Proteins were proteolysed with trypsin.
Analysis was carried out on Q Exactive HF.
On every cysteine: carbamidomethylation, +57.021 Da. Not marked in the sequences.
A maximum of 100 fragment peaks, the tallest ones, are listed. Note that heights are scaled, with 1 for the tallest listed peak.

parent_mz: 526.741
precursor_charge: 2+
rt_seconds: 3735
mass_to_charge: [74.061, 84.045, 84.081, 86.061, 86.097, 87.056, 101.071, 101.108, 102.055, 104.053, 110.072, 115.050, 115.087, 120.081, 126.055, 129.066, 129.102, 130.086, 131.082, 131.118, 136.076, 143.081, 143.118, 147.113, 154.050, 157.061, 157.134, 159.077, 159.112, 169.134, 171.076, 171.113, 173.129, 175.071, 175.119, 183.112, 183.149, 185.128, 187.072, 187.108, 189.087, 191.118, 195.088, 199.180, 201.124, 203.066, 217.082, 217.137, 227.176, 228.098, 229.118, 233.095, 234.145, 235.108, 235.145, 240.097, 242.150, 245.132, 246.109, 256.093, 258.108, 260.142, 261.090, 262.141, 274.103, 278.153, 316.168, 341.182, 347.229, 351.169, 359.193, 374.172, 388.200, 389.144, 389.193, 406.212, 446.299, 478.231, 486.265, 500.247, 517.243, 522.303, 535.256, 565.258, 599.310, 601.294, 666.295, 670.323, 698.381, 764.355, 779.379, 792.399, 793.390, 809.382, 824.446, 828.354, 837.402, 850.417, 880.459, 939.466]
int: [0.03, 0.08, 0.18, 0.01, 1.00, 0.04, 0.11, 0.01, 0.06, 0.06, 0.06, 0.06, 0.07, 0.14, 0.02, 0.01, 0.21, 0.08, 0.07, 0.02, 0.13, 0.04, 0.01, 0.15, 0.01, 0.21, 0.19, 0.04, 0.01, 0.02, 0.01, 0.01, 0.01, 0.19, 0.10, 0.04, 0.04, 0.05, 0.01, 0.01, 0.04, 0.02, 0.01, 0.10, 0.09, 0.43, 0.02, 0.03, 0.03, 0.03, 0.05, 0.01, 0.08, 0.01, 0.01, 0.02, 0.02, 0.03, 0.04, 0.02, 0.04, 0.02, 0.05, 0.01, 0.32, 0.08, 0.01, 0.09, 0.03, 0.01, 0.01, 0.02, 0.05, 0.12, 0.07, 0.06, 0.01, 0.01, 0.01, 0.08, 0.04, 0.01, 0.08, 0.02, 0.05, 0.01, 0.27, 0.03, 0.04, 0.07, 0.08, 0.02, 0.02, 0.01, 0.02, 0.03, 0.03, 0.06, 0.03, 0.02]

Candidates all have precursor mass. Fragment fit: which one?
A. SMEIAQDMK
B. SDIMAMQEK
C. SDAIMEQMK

Option C: SDAIMEQMK. Matching the b and y ions to the spectrum gives 2 for A, 4 for B and 9 for C.

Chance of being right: 99%
Peak assignments:
- imm. E-H2O, 84.045
- imm. K-NH3, 84.081
- imm. L/I, 86.097
- imm. Q, 101.071
- imm. K, 101.108
- imm. E, 102.055
- imm. M, 104.053
- y1-H2O, 129.102
- y1-NH3, 130.086
- y1, 147.113
- int. AI-CO, 157.134
- int. DA-CO, 159.077
- a2, 175.071
- int. AI, 185.128
- int. DA, 187.072
- b2, 203.066
- int. IM-CO, 217.137
- int. ME-CO, 233.095
- int. EQ-H2O, 240.097
- int. IM, 245.132
- a3, 246.109
- b3-H2O, 256.093
- int. EQ, 258.108
- y2-H2O, 260.142
- int. ME, 261.090
- b3, 274.103
- y2, 278.153
- int. AIM, 316.168
- int. IME, 374.172
- y3-H2O, 388.200
- y3, 406.212
- y4-H2O, 517.243
- y4, 535.256
- y5, 666.295
- y6, 779.379
- y7, 850.417